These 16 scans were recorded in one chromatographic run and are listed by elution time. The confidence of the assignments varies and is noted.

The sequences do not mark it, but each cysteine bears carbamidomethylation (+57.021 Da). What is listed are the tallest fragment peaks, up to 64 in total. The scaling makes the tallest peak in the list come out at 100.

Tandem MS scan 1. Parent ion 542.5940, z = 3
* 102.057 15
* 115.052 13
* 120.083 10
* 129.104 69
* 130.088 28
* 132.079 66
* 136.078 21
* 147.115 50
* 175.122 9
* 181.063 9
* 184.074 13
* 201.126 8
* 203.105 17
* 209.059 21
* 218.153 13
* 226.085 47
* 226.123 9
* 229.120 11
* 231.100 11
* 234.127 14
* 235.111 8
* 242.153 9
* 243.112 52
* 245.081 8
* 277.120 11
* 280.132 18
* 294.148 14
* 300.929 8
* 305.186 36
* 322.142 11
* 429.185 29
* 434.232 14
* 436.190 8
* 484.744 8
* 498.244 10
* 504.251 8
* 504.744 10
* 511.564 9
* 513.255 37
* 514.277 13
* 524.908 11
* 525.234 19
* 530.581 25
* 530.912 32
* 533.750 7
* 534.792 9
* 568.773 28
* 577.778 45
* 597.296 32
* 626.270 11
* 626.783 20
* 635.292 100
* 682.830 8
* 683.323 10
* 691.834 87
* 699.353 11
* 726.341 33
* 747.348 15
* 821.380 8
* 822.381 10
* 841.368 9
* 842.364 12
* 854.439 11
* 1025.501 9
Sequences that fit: {"NQLDEGNKEYESAK via the M+1 peak": 0.99}
Cleavages seen: 12 of 13
Marked peaks:
imm(E) 102.057
y1-H2O 129.104
y1-NH3 130.088
imm(Y) 136.078
y1 147.115
y2-NH3 201.126
y2 218.153
b2-NH3 226.085
internal-LD 229.120
internal-QL 242.153
b2 243.112
internal-DE 245.081
y3 305.186
y4 434.232
y8^2 484.744
y9-H2O^2 504.251
y9-NH3^2 504.744
y9^2 513.255
y10-H2O^2 568.773
y10^2 577.778
y5 597.296
y11-NH3^2 626.783
y11^2 635.292
y12-H2O^2 682.830
y12-NH3^2 683.323
y12^2 691.834
y6 726.341
y13-NH3^2 747.348
y7 854.439
y9 1025.501

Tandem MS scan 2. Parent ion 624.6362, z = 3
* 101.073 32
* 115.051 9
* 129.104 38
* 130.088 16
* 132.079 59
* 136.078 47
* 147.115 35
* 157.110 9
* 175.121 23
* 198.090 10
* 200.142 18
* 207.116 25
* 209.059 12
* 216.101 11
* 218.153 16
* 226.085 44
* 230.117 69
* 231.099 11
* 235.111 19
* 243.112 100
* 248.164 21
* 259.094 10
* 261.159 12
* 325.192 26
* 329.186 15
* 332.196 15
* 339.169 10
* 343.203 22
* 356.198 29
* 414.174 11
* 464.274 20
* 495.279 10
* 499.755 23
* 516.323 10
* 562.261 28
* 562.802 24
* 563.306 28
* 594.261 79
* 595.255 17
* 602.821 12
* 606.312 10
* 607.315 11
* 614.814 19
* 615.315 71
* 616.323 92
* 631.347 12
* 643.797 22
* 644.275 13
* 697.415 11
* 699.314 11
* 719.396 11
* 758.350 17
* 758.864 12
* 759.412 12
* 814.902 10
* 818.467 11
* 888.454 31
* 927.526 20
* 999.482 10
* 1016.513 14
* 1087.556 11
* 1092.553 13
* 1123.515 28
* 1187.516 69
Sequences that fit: {"NQLTQVPADNHEETM[Oxidation]K via the M+1 peak": 0.80, "NQLTQVPADNH[Oxidation]EETMK via the M+1 peak": 0.05}
Too few site-determining ions to place the modification firmly.
Protein match: LemA family protein (CKN69_08960, A0A2R7ZW57)
Marked peaks (first sequence):
imm(Q) 101.073
y1-H2O 129.104
y1-NH3 130.088
y1 147.115
b2-NH3 226.085
b2 243.112
internal-QVP 325.192
internal-TQV 329.186
b3-NH3 339.169
internal-QLT 343.203
b3 356.198
y10-CH4SO^2 562.261
y10^2 594.261
y11^2 643.797
y12-NH3^2 699.314
y13^2 758.350
y10-CH4SO 1123.515
y10 1187.516

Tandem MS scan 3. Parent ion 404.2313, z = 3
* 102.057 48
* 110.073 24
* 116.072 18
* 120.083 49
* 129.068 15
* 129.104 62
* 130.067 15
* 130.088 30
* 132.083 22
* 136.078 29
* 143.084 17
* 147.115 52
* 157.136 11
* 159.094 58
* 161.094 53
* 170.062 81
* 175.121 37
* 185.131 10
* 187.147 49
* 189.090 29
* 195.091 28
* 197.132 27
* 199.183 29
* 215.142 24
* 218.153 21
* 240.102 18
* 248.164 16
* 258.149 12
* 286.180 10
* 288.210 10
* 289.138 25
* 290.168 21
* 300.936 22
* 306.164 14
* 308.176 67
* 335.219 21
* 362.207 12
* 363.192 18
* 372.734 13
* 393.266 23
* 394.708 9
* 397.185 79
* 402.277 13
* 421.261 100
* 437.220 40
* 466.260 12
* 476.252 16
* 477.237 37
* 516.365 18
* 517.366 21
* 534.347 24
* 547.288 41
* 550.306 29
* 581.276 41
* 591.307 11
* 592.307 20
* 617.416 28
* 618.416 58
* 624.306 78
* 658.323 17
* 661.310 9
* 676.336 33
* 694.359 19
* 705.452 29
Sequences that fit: {"HGLILEANNTK via the M+1 peak": 0.99}
Cleavages seen: 9 of 10; Protein match: Reactive intermediate/imine deaminase (CKN69_06520, A0A7Z8D192)
Marked peaks:
imm(E) 102.057
imm(H) 110.073
y2-NH3^2 116.072
y1-H2O 129.104
y1-NH3 130.088
y1 147.115
b2 195.091
y2 248.164
b3-H2O 290.168
b3 308.176
y3 362.207
a4 393.266
b4 421.261
y4 476.252
b5 534.347
y5 547.288
y6-H2O 658.323
y6 676.336

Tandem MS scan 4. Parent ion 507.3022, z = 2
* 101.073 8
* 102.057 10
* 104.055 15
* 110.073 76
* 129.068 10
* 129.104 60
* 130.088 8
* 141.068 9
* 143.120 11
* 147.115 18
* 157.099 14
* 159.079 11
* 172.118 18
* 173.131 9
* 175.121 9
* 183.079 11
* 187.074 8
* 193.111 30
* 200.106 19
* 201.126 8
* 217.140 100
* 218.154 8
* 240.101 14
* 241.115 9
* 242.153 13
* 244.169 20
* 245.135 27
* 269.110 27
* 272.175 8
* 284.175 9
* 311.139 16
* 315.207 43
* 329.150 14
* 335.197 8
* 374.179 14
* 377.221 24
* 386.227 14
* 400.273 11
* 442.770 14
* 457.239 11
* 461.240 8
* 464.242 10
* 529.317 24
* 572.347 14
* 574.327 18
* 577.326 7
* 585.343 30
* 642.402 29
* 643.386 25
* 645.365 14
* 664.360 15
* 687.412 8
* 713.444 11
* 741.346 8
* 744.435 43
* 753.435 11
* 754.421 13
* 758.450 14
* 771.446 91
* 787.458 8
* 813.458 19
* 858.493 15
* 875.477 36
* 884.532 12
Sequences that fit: {"AGIQASGLPAK via the M+1 peak": 0.99}
Cleavages seen: 7 of 10; Protein match: DUF218 domain-containing protein (CKN69_06940, A0A7Z8CYT2)
Marked peaks:
a2 101.073
b2 129.068
y1-H2O 129.104
y1-NH3 130.088
y1 147.115
y2-NH3 201.126
y2 218.154
b3 242.153
y3 315.207
y8-H2O^2 377.221
y8^2 386.227
y9^2 442.770
y6 572.347
y7 643.386
y8-H2O 753.435
y8-NH3 754.421
y8 771.446
y9 884.532

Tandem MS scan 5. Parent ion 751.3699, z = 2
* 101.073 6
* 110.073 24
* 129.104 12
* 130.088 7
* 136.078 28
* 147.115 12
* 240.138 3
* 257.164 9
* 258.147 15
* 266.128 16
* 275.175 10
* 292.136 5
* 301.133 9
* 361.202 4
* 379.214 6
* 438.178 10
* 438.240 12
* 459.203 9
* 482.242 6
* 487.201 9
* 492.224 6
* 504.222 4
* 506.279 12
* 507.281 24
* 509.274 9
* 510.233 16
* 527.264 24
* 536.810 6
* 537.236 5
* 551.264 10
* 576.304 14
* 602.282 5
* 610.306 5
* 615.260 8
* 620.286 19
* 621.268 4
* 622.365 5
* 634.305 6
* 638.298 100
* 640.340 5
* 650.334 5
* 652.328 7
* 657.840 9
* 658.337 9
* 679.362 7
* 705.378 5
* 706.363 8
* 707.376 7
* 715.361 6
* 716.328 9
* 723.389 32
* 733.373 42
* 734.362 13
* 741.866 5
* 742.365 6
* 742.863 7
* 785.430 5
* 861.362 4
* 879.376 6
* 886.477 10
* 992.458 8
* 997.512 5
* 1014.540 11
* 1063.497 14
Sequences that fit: {"ADYHQTYLAYQK via the M+1 peak": 0.99}
Cleavages seen: 10 of 11; Protein match: DNA repair protein RecN (recN, A0A7Z8G4F2)
Marked peaks:
imm(Q) 101.073
imm(H) 110.073
y1-H2O 129.104
y1-NH3 130.088
imm(Y) 136.078
y1 147.115
y2-H2O 257.164
y2-NH3 258.147
y2 275.175
y3 438.240
a4 459.203
b4 487.201
y4 509.274
y9^2 576.304
b5 615.260
y5 622.365
y10^2 657.840
y10^2 13C 658.337
precursor-H2O^2 741.866
precursor-H2O^2 13C 742.365
precursor-H2O^2 13C2 742.863
y6 785.430
b7-H2O 861.362
b7 879.376
y7 886.477
b8 992.458
y8-NH3 997.512
y8 1014.540
b9 1063.497

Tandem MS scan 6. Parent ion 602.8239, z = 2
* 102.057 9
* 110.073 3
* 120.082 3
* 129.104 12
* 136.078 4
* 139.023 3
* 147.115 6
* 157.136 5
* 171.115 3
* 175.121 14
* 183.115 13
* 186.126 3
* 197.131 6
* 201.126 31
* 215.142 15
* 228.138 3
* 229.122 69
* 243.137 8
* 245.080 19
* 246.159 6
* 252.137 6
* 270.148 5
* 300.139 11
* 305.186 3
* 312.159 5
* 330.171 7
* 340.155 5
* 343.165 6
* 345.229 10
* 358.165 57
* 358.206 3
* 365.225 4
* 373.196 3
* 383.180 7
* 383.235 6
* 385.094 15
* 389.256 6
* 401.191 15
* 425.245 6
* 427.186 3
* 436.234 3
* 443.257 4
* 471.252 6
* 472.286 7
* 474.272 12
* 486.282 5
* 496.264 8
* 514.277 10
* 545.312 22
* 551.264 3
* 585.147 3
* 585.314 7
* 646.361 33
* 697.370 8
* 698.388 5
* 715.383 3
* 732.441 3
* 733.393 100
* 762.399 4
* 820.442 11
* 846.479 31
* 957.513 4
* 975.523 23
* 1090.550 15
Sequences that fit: {"LDELSTAEVAR via the M+1 peak": 0.99}
Cleavages seen: 10 of 10; Protein match: N-acetylmuramic acid 6-phosphate etherase (murQ, A0AAW8RF47)
Marked peaks:
imm(E) 102.057
internal-VA 171.115
y1 175.121
a2 201.126
internal-EL-CO 215.142
b2 229.122
internal-EL 243.137
internal-DE 245.080
y2 246.159
a3 330.171
b3-H2O 340.155
y3 345.229
b3 358.165
a4 443.257
b4 471.252
y4 474.272
y5 545.312
y6 646.361
y7-H2O 715.383
y7 733.393
y8 846.479
y9-H2O 957.513
y9 975.523
y10 1090.550

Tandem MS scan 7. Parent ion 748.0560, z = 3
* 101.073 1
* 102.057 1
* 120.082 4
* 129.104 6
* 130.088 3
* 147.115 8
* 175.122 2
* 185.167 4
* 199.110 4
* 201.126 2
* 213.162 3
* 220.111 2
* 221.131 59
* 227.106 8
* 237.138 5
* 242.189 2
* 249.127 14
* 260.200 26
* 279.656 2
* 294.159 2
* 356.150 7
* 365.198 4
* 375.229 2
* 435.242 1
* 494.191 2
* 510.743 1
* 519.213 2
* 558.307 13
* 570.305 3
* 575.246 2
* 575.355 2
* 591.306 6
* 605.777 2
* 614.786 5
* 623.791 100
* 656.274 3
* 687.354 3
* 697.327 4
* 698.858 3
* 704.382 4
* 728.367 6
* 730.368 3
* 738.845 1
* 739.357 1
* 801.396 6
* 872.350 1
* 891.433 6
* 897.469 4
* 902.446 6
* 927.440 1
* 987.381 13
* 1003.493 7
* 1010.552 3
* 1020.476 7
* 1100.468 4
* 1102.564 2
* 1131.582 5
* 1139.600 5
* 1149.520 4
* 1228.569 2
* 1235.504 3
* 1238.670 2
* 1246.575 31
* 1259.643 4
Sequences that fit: {"IVTNHQGFIEVTTNEPQGTR via the M+1 peak": 0.90}
Cleavages seen: 10 of 19
Marked peaks:
imm(Q) 101.073
imm(E) 102.057
imm(F) 120.082
y1 175.122
a2 185.167
b2 213.162
y5^2 279.656
y5 558.307
b10^2 570.305
y6 687.354
y7 801.396
b8 897.469
y8 902.446
y9 1003.493
b9 1010.552
y10 1102.564
b10 1139.600
b11 1238.670

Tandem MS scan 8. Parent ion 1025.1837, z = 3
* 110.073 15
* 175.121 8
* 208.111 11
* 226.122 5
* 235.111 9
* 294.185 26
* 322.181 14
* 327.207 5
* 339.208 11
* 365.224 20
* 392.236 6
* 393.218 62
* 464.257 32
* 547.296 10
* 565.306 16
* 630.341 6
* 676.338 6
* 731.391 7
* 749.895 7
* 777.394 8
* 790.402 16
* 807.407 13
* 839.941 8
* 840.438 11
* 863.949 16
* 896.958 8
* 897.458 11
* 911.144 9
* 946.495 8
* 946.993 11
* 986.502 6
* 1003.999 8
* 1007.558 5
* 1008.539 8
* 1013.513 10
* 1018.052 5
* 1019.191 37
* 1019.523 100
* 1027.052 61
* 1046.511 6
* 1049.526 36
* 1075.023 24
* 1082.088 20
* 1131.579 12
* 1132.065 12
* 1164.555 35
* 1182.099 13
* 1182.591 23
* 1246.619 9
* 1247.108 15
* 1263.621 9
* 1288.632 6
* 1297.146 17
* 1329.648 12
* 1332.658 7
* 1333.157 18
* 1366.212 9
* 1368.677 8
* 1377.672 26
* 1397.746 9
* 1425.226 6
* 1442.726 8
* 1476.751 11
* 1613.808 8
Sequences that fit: {"QPLAATETLGSYDIHVNVN[Deamidated]GGGFTGQAGAAR": 0.90}
Cleavages seen: 18 of 30; Protein match: Small ribosomal subunit protein uS9 (rpsI, A0A2R7ZUI6)
Marked peaks:
imm(H) 110.073
y1 175.121
b2-H2O 208.111
b2 226.122
b3-NH3 322.181
b3 339.208
b4-H2O 392.236
b4-NH3 393.218
b5-NH3 464.257
b6-NH3 565.306
y7 630.341
y8 731.391
b15-H2O^2 790.402
y17^2 807.407
b16-H2O^2 839.941
b16-NH3^2 840.438
y18^2 863.949
b17-H2O^2 896.958
b17-NH3^2 897.458
b18-H2O^2 946.495
b18-NH3^2 946.993
precursor-H2O^3 1019.191
precursor-H2O^3 13C 1019.523
y21^2 1046.511
y12 1049.526
y22^2 1075.023
y13 1164.555
y24^2 1182.099
y24^2 13C 1182.591
y25^2 1246.619
y14 1263.621
y26-NH3^2 1288.632
y26^2 1297.146
b13-H2O 1329.648
y27^2 1332.658
y27^2 13C 1333.157
y15 1377.672
b14-H2O 1442.726
y16 1476.751
y17 1613.808

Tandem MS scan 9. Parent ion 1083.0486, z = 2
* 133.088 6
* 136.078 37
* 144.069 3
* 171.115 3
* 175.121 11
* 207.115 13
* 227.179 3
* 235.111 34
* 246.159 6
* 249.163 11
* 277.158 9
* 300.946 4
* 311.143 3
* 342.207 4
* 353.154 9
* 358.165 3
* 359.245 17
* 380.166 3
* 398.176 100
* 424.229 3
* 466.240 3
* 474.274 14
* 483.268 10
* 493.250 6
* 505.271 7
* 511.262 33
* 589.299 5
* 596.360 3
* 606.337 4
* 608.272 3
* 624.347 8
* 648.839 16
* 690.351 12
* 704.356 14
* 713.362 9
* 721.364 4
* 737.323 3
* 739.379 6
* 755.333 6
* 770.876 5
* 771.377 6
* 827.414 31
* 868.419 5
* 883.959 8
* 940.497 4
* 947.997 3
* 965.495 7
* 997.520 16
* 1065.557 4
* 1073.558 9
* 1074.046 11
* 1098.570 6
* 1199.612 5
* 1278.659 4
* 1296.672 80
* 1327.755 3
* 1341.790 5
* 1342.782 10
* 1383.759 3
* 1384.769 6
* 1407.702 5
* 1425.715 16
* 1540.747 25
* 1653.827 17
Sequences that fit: {"SFYILDEPTTGLHTDDIAR via the M+1 peak": 0.99}
Cleavages seen: 17 of 18; Protein match: UvrABC system protein A (uvrA, A0A2R7ZYT8)
Marked peaks:
imm(Y) 136.078
internal-GL 171.115
y1 175.121
a2 207.115
internal-IL 227.179
b2 235.111
y2 246.159
internal-YI-CO 249.163
internal-YI 277.158
internal-FY 311.143
internal-ILD 342.207
internal-LDE 358.165
y3 359.245
b3-H2O 380.166
b3 398.176
internal-FYI 424.229
y4 474.274
a4 483.268
b4-H2O 493.250
internal-YILD 505.271
b4 511.262
y5 589.299
b5-H2O 606.337
b5 624.347
y12^2 648.839
y6 690.351
y13-H2O^2 704.356
y13^2 713.362
b6-H2O 721.364
b6 739.379
y14^2 770.876
y14^2 13C 771.377
y7 827.414
b7 868.419
y16^2 883.959
y8 940.497
y17^2 965.495
y9 997.520
y10 1098.570
y11 1199.612
y12-H2O 1278.659
y12 1296.672
y13-H2O 1407.702
y13 1425.715
y14 1540.747
y15 1653.827

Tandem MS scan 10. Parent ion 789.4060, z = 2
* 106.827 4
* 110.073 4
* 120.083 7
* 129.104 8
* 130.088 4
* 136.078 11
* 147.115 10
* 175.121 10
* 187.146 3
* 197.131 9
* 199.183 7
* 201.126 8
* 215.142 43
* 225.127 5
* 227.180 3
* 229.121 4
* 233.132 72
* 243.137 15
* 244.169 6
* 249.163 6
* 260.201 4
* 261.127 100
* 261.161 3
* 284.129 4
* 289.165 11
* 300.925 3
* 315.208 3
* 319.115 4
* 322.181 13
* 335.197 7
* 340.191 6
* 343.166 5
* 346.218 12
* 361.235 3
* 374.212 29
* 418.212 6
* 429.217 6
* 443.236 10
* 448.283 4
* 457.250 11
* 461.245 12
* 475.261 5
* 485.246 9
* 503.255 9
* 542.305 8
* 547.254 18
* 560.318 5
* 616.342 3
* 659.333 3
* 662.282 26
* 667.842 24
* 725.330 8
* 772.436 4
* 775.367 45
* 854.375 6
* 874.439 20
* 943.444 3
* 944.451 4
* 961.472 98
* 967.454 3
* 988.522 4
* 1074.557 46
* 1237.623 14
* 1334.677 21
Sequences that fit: {"ELPYISVLDEENR via the M+1 peak": 0.99}
Cleavages seen: 11 of 12; Protein match: Cyclic di-AMP binding protein CbpA (cbpA, A0A2R7ZVN0)
Marked peaks:
imm(Y) 136.078
y1 175.121
internal-IS 201.126
a2 215.142
b2-H2O 225.127
internal-LD 229.121
internal-PY-CO 233.132
b2 243.137
internal-PY 261.127
y2 289.165
b3-H2O 322.181
b3 340.191
internal-LPY 374.212
y3 418.212
internal-PYIS 461.245
a4 475.261
b4-H2O 485.246
b4 503.255
y4 547.254
internal-PYISV 560.318
b5 616.342
y11-NH3^2 659.333
y5 662.282
y11^2 667.842
y6 775.367
y7 874.439
y8-NH3 944.451
y8 961.472
y9 1074.557
y10 1237.623
y11 1334.677

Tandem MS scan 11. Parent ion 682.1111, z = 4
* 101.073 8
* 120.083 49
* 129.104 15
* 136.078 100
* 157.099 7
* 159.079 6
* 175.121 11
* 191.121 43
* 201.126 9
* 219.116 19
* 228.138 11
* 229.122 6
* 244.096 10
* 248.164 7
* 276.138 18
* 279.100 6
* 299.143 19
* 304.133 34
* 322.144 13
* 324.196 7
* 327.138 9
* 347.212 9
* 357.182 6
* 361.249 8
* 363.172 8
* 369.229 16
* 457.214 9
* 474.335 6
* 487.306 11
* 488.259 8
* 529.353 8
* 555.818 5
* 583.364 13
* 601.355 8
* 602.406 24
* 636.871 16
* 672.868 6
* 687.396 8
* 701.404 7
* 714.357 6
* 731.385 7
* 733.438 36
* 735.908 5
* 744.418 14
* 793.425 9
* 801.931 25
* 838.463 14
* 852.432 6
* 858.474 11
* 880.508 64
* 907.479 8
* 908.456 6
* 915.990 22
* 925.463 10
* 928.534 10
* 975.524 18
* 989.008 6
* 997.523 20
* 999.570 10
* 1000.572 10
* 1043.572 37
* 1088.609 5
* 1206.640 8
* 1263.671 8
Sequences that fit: {"AFGVENLYDIDNTALIHHVDQALR via the M+1 peak": 0.99}
Cleavages seen: 16 of 23; Protein match: Protein translocase subunit SecA (secA, A0A2R7ZY25)
Marked peaks:
imm(Q) 101.073
imm(F) 120.083
internal-GV-CO 129.104
imm(Y) 136.078
internal-GV 157.099
y1 175.121
a2 191.121
internal-VE-CO 201.126
b2 219.116
internal-NL 228.138
internal-VE 229.122
internal-EN 244.096
b3 276.138
internal-YD 279.100
internal-ENL 357.182
y4 487.306
y10^2 601.355
y11^2 636.871
y12^2 687.396
y6 701.404
b7-NH3 714.357
b7 731.385
y13-NH3^2 735.908
y13^2 744.418
y14-NH3^2 793.425
y14^2 801.931
y7 838.463
y15^2 858.474
y16-NH3^2 907.479
y16^2 915.990
y8 975.524
y17-NH3^2 989.008
y17^2 997.523
y9 1088.609

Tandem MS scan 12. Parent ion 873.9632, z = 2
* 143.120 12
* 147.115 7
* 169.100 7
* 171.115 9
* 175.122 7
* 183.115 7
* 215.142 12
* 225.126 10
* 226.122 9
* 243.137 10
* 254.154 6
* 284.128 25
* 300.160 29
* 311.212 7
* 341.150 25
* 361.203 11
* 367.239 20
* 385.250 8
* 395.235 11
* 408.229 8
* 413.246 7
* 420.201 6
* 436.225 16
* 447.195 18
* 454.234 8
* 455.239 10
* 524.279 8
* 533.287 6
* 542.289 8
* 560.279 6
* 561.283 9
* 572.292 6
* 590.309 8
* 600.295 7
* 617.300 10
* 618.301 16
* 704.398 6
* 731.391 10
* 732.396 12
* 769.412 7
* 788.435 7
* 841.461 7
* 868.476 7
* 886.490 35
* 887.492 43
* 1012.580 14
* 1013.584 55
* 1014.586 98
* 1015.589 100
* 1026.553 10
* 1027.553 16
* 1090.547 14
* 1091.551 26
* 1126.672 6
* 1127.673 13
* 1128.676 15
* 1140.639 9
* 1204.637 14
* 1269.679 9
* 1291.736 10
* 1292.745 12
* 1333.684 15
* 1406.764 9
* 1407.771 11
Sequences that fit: {"ELGIELGM[Oxidation]PESLVWR via the M+2 peak": 0.99}
Cleavages seen: 8 of 14; Protein match: GMP synthase [glutamine-hydrolyzing] (guaA, A0A5F0MV55)
Marked peaks:
y1 175.122
a2 215.142
b2-H2O 225.126
b2 243.137
b3 300.160
y2 361.203
a4 385.250
b4-H2O 395.235
b4 413.246
b5-H2O 524.279
b5 542.289
y7-H2O 868.476
y7 886.490
y7 13C 887.492
y9-CH4SO 1026.553
y9-CH4SO 13C 1027.553
y9 1090.547
y9 13C 1091.551

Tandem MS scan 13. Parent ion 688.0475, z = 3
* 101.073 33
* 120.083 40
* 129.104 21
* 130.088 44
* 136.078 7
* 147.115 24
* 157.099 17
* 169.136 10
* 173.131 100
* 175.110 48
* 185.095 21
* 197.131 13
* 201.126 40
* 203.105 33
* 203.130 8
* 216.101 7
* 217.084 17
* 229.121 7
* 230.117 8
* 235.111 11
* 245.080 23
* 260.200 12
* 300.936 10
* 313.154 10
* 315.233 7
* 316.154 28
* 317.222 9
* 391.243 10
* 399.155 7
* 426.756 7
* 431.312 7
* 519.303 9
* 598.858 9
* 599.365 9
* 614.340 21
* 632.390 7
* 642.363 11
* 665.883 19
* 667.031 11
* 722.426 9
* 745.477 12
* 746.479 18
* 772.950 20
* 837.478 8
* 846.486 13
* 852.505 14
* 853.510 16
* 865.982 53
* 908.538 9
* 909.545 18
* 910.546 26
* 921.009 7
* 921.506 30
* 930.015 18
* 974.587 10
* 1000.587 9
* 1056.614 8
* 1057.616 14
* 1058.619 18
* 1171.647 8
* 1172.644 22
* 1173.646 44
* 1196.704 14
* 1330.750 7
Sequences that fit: {"TTQGETIDQLKDVIQMIK via the M+1 peak": 0.99}
Cleavages seen: 13 of 17; Protein match: Thymidylate synthase (thyA, A0A5F0MC67)
Marked peaks:
imm(Q) 101.073
y1-H2O 129.104
y1-NH3 130.088
y1 147.115
a2 175.110
b2-H2O 185.095
b2 203.105
y2 260.200
b3-H2O 313.154
y3 391.243
y4 519.303
y10-H2O^2 599.365
y5 632.390
y11^2 665.883
y12^2 722.426
y13^2 772.950
y14^2 837.478
y7 846.486
y15^2 865.982
y16-H2O^2 921.009
y16-NH3^2 921.506
y16^2 930.015
y8 974.587
y11 1330.750

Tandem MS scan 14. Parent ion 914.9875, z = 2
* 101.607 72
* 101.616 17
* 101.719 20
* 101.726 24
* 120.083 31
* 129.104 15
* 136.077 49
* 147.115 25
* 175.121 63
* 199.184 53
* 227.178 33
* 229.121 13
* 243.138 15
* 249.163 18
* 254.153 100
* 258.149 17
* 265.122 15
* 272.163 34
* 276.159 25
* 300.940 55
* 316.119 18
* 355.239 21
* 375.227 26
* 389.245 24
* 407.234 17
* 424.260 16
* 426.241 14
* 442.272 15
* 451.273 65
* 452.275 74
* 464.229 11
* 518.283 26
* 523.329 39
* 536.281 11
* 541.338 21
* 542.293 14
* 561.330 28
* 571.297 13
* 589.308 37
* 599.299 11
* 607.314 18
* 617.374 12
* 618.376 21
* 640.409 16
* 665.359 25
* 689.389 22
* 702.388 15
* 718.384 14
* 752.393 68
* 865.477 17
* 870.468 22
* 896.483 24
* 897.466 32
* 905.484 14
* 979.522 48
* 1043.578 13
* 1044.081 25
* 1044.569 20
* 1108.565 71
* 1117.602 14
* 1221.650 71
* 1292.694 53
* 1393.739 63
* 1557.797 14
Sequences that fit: {"GTLYTALENISFEIEK via the M+1 peak": 0.99}
Cleavages seen: 13 of 15
Marked peaks:
imm(F) 120.083
y1-H2O 129.104
imm(Y) 136.077
y1 147.115
internal-LE 243.138
b3-H2O 254.153
y2-H2O 258.149
internal-YT 265.122
b3 272.163
y2 276.159
y3 389.245
y4 518.283
b5 536.281
b6-H2O 589.308
b6 607.314
y5 665.359
b7-H2O 702.388
y6 752.393
y7 865.477
precursor-H2O^2 905.484
y8 979.522
y9 1108.565
y10 1221.650
y11 1292.694
y12 1393.739

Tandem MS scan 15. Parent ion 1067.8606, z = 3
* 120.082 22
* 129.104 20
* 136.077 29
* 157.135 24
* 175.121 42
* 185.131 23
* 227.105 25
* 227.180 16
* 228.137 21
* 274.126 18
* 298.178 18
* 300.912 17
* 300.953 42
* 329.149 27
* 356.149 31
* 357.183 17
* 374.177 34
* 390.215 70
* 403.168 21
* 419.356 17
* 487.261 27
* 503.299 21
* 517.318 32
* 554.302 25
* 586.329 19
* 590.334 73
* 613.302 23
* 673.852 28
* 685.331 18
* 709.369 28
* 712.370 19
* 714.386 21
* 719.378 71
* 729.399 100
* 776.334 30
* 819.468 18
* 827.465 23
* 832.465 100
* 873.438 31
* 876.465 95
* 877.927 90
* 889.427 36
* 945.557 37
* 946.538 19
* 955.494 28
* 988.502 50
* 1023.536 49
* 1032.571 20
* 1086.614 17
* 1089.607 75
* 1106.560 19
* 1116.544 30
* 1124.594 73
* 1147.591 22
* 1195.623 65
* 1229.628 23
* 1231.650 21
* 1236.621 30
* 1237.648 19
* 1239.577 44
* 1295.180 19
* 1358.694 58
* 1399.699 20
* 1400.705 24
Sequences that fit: {"LCEPFELVQIDTPEEYM[Oxidation]GSIIESLSQR via the M+2 peak": 0.99}
Cleavages seen: 19 of 26; Protein match: Large ribosomal subunit assembly factor BipA (typA, A0A2R8A0V0)
Marked peaks:
imm(F) 120.082
imm(Y) 136.077
y1 175.121
b2 274.126
internal-PEE 356.149
internal-QID 357.183
internal-EPF 374.177
y3 390.215
b3 403.168
internal-PFEL 487.261
y4 503.299
internal-PFELV 586.329
y5 590.334
internal-PFELVQ 714.386
y6 719.378
b6 776.334
y7 832.465
y15^2 877.927
b7 889.427
y8 945.557
b8 988.502
y9 1032.571
y10 1089.607
y19^2 1106.560
b9 1116.544
b10 1229.628
y11 1236.621
y12 1399.699
y12 13C 1400.705

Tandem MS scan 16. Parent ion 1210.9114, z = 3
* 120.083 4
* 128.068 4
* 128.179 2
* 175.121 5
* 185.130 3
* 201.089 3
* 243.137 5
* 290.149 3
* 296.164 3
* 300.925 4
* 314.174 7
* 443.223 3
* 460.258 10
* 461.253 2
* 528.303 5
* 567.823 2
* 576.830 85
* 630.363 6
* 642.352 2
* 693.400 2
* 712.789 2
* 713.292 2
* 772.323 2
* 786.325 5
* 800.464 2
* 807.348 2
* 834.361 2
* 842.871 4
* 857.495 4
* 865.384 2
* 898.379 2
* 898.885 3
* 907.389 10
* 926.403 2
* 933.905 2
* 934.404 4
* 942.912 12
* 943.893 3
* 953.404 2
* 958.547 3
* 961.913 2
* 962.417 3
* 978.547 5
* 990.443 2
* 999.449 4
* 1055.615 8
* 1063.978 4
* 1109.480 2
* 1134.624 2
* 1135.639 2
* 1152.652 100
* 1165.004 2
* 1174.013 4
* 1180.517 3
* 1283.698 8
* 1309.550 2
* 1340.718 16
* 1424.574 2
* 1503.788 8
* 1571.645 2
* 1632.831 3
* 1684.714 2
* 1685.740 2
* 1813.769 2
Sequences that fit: {"AEGNDEAHQLDEDFLEALEYGMPPTGGLGIGIDR via the M+1 peak": 0.99}
Cleavages seen: 21 of 33; Protein match: Lysine--tRNA ligase (lysS, A0A5F0MW90)
Marked peaks:
imm(F) 120.083
y1 175.121
internal-AL 185.130
b2 201.089
internal-LE 243.137
y2 290.149
internal-PPT 296.164
internal-LEA 314.174
internal-EALE 443.223
y4 460.258
y11^2 528.303
y12-H2O^2 567.823
y12^2 576.830
y6 630.363
y13^2 642.352
b13^2 712.789
b13^2 13C 713.292
b14^2 786.325
y8 800.464
b15-NH3^2 834.361
b15^2 842.871
y9 857.495
b16-H2O^2 898.379
b16-NH3^2 898.885
b16^2 907.389
b17-H2O^2 933.905
b17-NH3^2 934.404
b17^2 942.912
y10 958.547
b18-H2O^2 990.443
b18^2 999.449
y11 1055.615
b19^2 1063.978
y12-H2O 1134.624
y12-NH3 1135.639
y12 1152.652
b21-H2O^2 1165.004
b21^2 1174.013
b11 1180.517
y13 1283.698
b12 1309.550
y14 1340.718
b13 1424.574
y15 1503.788
b14 1571.645
y16 1632.831
b15 1684.714
b16 1813.769

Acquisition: Conditions of this sample: material: bacterial cells; medium: meat simulation medium; time: exponential growth phase. Cleaved with trypsin. Run on Q Exactive HF-X, fragmented with HCD.